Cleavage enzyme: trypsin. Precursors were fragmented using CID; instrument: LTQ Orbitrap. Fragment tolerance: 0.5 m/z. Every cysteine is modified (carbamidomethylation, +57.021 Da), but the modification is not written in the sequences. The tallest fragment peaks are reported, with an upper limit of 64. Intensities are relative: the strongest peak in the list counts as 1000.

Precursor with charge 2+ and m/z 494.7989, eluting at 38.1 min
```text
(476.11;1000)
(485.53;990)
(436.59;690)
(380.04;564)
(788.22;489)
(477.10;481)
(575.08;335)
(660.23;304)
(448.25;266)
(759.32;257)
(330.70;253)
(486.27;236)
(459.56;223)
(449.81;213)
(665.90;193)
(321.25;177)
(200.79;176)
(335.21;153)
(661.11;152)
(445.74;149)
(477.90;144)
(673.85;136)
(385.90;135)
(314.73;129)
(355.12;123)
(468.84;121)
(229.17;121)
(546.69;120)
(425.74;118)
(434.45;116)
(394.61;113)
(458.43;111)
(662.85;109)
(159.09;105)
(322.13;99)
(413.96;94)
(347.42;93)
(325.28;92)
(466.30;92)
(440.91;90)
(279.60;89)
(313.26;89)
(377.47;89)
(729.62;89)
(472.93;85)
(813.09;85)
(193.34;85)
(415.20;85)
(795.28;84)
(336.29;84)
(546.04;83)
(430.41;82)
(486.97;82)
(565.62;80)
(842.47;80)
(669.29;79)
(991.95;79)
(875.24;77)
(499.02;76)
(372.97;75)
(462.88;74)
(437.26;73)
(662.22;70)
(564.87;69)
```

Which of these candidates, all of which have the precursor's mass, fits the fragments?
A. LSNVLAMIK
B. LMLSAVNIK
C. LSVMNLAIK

The answer is A. Matched b and y ions by option: 9 for A, 6 for B and 7 for C.

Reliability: 90%
Annotation:
parent-H2O^2: 485.53
y7: 788.22
y5: 575.08
b2: 200.79
b3: 314.73
y7^2: 394.61
b4: 413.96
b8: 842.47
y8: 875.24
a5: 499.02
y3-H2O: 372.97